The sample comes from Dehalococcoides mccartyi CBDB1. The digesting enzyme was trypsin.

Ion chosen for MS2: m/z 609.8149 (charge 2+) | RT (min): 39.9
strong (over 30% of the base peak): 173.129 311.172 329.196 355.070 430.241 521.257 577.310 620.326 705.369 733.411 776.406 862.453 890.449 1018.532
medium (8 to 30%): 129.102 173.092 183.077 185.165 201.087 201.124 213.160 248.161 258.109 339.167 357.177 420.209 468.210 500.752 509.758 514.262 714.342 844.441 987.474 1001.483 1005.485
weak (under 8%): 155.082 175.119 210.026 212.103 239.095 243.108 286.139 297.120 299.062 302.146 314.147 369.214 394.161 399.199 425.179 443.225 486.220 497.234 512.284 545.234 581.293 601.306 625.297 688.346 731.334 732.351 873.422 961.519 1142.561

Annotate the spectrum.
248.161 = y2, 420.209 = y4, 521.257 = y5, 620.326 = y6, 733.411 = y7, 862.453 = y8, 961.519 = y9, 201.087 = b2, 258.109 = b3, 357.177 = b4, 486.220 = b5, 129.102 = y1-H2O, 844.441 = y8-H2O, 183.077 = b2-H2O, 339.167 = b4-H2O, 468.210 = b5-H2O, 581.293 = b6-H2O, 173.092 = a2, 601.306 = parent-NH3²⁺, 185.165 = internal-IV-CO, 213.160 = internal-IV, 286.139 = internal-GVE

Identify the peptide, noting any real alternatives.
EAGVEIVTGDTK
Posterior probability: 99%
Likely interfering peptide: SLQNAQFTPGR [z=2] - 175.119 = y1, 201.124 = b2, 329.196 = y3, 430.241 = y4, 443.225 = b4, 514.262 = b5, 577.310 = y5, 705.369 = y6, 776.406 = y7, 890.449 = y8